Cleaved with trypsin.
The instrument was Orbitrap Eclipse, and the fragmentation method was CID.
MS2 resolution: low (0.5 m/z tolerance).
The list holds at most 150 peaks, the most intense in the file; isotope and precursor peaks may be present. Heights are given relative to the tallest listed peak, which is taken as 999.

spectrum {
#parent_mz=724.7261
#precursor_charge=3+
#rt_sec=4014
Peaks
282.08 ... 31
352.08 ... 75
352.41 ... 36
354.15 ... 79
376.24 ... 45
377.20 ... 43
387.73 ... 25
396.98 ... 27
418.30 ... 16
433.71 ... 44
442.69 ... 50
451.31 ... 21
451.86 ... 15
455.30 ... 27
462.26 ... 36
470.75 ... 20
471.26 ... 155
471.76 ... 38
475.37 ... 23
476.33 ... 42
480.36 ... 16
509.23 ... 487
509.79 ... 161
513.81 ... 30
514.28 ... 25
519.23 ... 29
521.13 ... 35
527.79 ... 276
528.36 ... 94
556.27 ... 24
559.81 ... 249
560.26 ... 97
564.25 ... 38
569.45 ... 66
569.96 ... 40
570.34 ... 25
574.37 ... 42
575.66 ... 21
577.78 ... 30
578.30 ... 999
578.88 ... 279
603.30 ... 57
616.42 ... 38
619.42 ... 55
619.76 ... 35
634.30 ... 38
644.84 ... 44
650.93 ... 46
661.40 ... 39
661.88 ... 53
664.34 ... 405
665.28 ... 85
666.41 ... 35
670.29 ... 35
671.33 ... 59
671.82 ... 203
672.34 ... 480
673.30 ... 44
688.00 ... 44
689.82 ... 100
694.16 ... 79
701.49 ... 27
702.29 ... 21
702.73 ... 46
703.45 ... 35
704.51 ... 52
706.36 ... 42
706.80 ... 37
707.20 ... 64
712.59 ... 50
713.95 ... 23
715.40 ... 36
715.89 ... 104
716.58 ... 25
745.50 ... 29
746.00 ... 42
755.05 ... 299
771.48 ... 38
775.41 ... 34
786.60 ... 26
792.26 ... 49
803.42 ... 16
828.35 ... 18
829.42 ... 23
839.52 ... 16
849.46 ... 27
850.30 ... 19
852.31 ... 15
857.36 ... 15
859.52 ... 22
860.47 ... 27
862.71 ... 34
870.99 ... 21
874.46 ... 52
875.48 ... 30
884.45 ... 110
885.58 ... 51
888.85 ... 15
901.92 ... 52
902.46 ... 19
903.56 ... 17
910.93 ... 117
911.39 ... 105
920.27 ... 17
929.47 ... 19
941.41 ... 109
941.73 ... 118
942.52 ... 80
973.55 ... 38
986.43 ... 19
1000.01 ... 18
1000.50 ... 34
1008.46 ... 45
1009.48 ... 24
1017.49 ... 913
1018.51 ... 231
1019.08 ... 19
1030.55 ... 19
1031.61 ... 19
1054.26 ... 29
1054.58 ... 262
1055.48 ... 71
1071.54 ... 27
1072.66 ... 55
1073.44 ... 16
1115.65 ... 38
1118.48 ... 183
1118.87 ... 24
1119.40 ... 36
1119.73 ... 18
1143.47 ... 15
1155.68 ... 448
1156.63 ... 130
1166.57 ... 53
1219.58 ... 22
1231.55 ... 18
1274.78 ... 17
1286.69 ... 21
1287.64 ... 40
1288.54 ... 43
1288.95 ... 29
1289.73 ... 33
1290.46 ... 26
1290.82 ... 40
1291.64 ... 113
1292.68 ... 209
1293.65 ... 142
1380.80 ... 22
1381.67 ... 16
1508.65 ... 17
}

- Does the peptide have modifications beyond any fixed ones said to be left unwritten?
  Yep: a TMTpro tag on the N-terminus.

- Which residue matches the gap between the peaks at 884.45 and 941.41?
  A gap of 56.96 fits glycine (G), residue mass 57.02.

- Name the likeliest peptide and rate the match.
  [TMTpro]-YTTTLGITPQQPSGAPVH [high]

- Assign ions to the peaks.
  352.08 -> y3 +PVH, 664.34 -> y7, 1017.49 -> y10 +PQQ, 509.23 -> y10^2, 1118.48 -> y11 +T, 559.81 -> y11^2, 616.42 -> y12^2 +I, 644.84 -> y13^2 +G, 701.49 -> y14^2 +L, 670.29 -> b3 +[TMTpro]-YTT, 771.48 -> b4 +T, 884.45 -> b5 +L, 941.41 -> b6 +G, 471.26 -> b6^2, 1054.58 -> b7 +I, 527.79 -> b7^2, 1155.68 -> b8 +T, 578.30 -> b8^2, 1380.80 -> b10 +PQ, 755.05 -> b11^2 +Q, 910.93 -> b15^2, 665.28 -> y7 13C, 885.58 -> b5 13C, 1018.51 -> y10 13C, 1055.48 -> b7 13C, 1156.63 -> b8 13C, 1381.67 -> b10 13C

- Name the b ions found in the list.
  b3, b4, b5, b6, b7, b8, b10, b11 and b15.

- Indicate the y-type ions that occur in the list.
  y3, y7, y10, y11, y12, y13 and y14.

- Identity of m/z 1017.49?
  mz=1017.49; ion=y10; description=the last 10 residues (PQQPSGAPVH), charge 1+

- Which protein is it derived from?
  Putative secreted protein (KY5_0969, A0A291Q3B4), residues 283 to 300.